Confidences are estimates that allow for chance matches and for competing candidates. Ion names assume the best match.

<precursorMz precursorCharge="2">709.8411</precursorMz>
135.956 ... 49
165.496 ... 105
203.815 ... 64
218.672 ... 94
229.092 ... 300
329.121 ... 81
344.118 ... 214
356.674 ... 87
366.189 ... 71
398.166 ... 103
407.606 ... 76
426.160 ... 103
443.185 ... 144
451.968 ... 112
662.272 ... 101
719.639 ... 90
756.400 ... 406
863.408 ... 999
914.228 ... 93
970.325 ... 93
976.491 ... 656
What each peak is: y7 863.408 | y8 976.491 | b2 229.092 | b3 344.118 | b4 443.185 | b4-NH3 426.160
ID: NNDVISEEITER
Estimated confidence: 90%
Calculated mass: 1417.6685 Da; Error: -0.6 ppm; Explained intensity: 60%; Bond coverage: 4 of 11

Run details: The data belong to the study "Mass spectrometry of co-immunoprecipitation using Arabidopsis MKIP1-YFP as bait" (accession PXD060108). Sample organism: Arabidopsis thaliana. Sample conditions: strain: Col-0; extract: anti-YFP co-immunoprecipitate. Enzymatic digestion was performed using trypsin. The peptides were measured on Q Exactive. Charge deconvolution was applied to those fragments whose charge was readable.